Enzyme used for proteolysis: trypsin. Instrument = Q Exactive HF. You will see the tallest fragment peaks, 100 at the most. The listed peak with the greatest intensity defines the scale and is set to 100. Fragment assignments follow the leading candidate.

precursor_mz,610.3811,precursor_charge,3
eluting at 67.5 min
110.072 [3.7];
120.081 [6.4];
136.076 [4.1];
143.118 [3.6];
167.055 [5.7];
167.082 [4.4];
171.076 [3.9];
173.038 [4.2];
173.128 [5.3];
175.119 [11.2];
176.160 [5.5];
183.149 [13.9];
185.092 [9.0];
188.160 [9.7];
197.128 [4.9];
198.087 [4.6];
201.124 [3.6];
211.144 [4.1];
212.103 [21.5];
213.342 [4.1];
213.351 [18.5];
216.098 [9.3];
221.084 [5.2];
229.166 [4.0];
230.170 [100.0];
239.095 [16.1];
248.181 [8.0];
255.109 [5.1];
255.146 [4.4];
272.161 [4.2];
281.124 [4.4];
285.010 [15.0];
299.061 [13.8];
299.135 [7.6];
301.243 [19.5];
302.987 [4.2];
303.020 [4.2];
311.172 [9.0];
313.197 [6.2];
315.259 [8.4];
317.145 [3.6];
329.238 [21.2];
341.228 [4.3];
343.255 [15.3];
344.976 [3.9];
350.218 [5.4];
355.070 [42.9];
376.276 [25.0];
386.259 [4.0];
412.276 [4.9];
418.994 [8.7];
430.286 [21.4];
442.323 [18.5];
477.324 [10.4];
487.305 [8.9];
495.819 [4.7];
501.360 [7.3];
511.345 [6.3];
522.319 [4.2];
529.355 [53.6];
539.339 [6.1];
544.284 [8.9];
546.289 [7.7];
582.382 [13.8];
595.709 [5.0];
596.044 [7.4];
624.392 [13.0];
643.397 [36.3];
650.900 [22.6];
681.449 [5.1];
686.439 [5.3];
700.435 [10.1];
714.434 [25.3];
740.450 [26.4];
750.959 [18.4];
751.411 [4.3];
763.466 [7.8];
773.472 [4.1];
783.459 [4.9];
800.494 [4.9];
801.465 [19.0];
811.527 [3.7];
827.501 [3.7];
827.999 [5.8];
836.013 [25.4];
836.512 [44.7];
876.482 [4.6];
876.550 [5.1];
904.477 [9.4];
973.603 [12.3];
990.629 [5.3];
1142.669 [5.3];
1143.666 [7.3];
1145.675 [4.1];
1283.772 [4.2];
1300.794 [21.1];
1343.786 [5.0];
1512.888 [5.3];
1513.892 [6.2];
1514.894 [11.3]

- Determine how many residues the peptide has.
  The peptide is 12 residues long.

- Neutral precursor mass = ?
  1828.121 Da, from (m/z − 1.00728) × 3.

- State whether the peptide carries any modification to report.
  Yes. Reportable: a TMT 6/10/11-plex tag on the N-terminus and a TMT 6/10/11-plex tag on K12.

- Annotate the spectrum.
  120.081: immonium F, 230.170: intact tag, 301.243: a1+, 311.172: internal VPN, 329.238: b1+, 376.276: y1+, 412.276: b2-H2O+, 430.286: b2+, 477.324: y2+, 487.305: y6-NH3++, 495.819: y6++, 501.360: a3+, 511.345: b3-H2O+, 529.355: b3+, 624.392: y3+, 650.900: y9++, 700.435: y10++, 740.450: b5+, 750.959: y11++, 763.466: y4-NH3+, 876.550: y5-NH3+, 973.603: y6-NH3+, 990.629: y6+, 1283.772: y9-NH3+, 1300.794: y9+

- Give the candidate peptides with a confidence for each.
  1. (+229.16)-VTVPNVPIRFTK(+229.16), very high, 99%

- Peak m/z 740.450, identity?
  m/z 740.450, ion b5+, the first 5 residues (VTVPN), charge 1+.

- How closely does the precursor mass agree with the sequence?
  The calculated m/z comes out at 610.3853, for an error of -6.9 ppm.